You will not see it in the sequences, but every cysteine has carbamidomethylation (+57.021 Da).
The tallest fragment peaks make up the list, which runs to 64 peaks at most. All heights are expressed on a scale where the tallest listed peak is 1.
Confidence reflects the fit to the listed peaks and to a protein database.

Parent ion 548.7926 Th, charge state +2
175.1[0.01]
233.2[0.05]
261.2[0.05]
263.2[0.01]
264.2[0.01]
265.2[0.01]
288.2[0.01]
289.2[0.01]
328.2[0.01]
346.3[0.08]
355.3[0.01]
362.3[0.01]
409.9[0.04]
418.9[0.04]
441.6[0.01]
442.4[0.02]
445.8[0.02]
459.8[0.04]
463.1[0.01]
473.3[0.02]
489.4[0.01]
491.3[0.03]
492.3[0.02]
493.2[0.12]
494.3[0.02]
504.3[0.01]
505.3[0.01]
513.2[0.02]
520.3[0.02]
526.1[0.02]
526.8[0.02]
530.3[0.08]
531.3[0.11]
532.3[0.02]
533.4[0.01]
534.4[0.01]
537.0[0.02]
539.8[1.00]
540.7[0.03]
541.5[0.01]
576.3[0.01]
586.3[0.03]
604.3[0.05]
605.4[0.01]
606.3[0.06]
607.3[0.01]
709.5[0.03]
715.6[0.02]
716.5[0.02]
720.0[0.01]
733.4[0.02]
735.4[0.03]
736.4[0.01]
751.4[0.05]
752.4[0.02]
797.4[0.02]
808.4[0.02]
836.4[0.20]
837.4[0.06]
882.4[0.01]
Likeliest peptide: LFTELFGNR 99%
PTMs: none; Molecular formula: C51H77N13O14; Monoisotopic mass: 1095.5713 Da; Share of listed intensity explained: 70%; From protein: Ankyrin-1 (CGI_10005301, K1PAK1); Protein's organism: Magallana gigas; Stretches of unproven order: L1-F2, G7-R9
Matched peaks: 346.3 y3 +GNR, 493.2 y4 +F, 606.3 y5 +L, 735.4 y6 +E, 836.4 y7 +T, 418.9 y7++, 261.2 b2 +LF, 491.3 b4 +TE, 604.3 b5 +L, 751.4 b6 +F, 586.3 b5-H2O, 733.4 b6-H2O, 233.2 a2, 539.8 precursor-H2O++, 494.3 y4 isotope, 605.4 b5 isotope, 607.3 y5 isotope, 736.4 y6 isotope, 752.4 b6 isotope, 837.4 y7 isotope

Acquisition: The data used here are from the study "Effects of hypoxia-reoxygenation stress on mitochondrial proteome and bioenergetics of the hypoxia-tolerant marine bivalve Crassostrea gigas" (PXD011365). Sampled organism(s): Magallana gigas. Cleaved with trypsin. Fragment masses are of low resolution, good to about 0.5 m/z.